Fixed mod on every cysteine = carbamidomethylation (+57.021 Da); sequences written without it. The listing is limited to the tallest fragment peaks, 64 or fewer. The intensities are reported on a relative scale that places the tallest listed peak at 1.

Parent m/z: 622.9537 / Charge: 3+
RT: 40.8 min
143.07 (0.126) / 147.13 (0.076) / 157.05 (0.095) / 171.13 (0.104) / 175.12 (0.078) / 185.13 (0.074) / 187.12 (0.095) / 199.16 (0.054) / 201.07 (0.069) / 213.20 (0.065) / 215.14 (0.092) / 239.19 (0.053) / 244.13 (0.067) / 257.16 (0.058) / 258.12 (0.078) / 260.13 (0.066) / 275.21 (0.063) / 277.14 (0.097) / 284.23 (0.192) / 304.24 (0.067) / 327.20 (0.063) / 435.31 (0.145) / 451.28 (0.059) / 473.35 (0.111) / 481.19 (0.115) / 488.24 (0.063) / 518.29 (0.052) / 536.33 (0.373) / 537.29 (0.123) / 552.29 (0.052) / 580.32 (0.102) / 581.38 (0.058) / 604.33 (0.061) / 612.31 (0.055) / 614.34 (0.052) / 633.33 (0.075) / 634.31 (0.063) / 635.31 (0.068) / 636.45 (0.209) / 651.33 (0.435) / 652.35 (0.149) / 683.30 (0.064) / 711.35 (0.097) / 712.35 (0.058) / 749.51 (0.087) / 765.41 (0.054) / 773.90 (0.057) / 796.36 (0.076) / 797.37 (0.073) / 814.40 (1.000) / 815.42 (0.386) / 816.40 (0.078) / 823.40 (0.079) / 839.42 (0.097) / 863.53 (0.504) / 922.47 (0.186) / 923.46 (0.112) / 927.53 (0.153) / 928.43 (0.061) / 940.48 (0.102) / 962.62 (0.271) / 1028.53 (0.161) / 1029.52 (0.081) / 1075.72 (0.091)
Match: VGFFEMQTLYDTCQK
Confidence: very strong, 99%
Lower-ranked matches: nothing close
Modifications: only the fixed ones; Molecular formula: C83H123N19O26S2; Calculated mass: 1865.8328 Da; Error: +3.5 ppm; Intensity explained: 55%; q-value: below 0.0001; Source protein: succinate dehydrogenase (Nmar_0258, A9A326); Position in protein: 135-149; Residues whose order the peaks leave open: V1-G2
Ions assigned: 147.13 y1; 275.21 y2; 435.31 y3; 536.33 y4; 651.33 y5; 814.40 y6; 927.53 y7; 1028.53 y8; 157.05 b2; 304.24 b3; 451.28 b4; 580.32 b5; 711.35 b6; 839.42 b7; 940.48 b8; 633.33 y5-H2O; 796.36 y6-H2O; 635.31 y10-H2O++; 922.47 b8-H2O; 552.29 a5; 537.29 y4 iso1; 652.35 y5 iso1; 712.35 b6 iso1; 815.42 y6 iso1; 923.46 b8-H2O iso1; 928.43 y7 iso1; 1029.52 y8 iso1

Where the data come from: Sample source (organism): Nitrosopumilus maritimus SCM1. Recorded for this sample: strain: SCM1; material: whole cells; medium: trace metal clean medium with 1 mM ammonia. Protease used: trypsin. Tandem mass spectra were obtained on Orbitrap Fusion. The fragment scans are low resolution (about ±0.5 m/z).